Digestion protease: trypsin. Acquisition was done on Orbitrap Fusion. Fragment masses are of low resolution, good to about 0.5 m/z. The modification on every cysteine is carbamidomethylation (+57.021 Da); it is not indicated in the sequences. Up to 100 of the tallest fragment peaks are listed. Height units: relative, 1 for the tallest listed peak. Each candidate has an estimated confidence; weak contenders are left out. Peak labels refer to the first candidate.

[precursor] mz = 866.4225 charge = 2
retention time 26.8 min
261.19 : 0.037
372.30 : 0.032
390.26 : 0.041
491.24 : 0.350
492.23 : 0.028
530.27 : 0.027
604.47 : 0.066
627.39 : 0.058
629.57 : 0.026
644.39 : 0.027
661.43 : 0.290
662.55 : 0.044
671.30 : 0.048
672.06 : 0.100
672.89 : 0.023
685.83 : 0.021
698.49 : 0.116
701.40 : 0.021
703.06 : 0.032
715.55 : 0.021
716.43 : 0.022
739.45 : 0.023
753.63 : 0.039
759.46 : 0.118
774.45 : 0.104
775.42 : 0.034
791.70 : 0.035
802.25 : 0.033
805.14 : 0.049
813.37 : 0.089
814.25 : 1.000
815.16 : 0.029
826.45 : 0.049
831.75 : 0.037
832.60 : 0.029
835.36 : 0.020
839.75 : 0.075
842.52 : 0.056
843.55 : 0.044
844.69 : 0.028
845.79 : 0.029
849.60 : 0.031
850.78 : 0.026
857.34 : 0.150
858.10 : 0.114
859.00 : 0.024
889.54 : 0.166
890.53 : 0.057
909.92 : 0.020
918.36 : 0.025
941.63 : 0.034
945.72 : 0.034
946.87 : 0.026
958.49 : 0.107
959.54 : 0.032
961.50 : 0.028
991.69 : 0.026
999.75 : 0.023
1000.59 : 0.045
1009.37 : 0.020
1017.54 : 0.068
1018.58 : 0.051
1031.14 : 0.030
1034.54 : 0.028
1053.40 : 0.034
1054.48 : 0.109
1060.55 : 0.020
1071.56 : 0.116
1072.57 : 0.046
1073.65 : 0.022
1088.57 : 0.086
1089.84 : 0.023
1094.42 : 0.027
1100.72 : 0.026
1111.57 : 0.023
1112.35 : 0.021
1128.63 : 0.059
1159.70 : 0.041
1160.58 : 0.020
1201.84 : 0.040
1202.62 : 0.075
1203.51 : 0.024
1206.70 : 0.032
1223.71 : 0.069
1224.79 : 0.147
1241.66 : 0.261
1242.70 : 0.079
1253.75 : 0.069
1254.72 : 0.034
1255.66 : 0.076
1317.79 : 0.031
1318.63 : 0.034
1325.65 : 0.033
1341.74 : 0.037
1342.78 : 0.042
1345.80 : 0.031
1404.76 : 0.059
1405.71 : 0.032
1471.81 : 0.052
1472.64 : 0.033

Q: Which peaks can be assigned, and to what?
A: y2+ at 261.19, y3-H2O+ at 372.30, y3+ at 390.26, y4+ at 491.24, y4+ isotope at 492.23, b5+ at 530.27, y5+ at 604.47, b6-NH3+ at 627.39, y6+ at 661.43, y6+ isotope at 662.55, b7-NH3+ at 698.49, y14++ at 759.46, y7+ at 774.45, y7+ isotope at 775.42, b8-NH3+ at 826.45, prec-H2O++ at 857.34, y8+ at 889.54, y8+ isotope at 890.53, b9+ at 958.49, b9+ isotope at 959.54, y9-NH3+ at 1000.59, y9+ at 1017.54, y9+ isotope at 1018.58, b10-NH3+ at 1054.48, b10+ at 1071.56, b10+ isotope at 1072.57, y10+ at 1088.57, b11-NH3+ at 1111.57, b11+ at 1128.63, y11+ at 1202.62, y11+ isotope at 1203.51, b12-H2O+ at 1223.71, b12+ at 1241.66, b12+ isotope at 1242.70, b13-NH3+ at 1325.65, b13+ at 1342.78, y13+ at 1404.76, y13+ isotope at 1405.71, b14+ at 1471.81, b14+ isotope at 1472.64

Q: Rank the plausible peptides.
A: VDISDNAQDLGITENK, probability 99%

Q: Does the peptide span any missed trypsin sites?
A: No missed sites.

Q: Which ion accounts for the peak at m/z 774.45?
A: m/z 774.45 is labelled y7+, which refers to the last 7 residues (LGITENK), charge 1+.

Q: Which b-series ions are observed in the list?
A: b5, b9, b10, b11, b12, b13 and b14.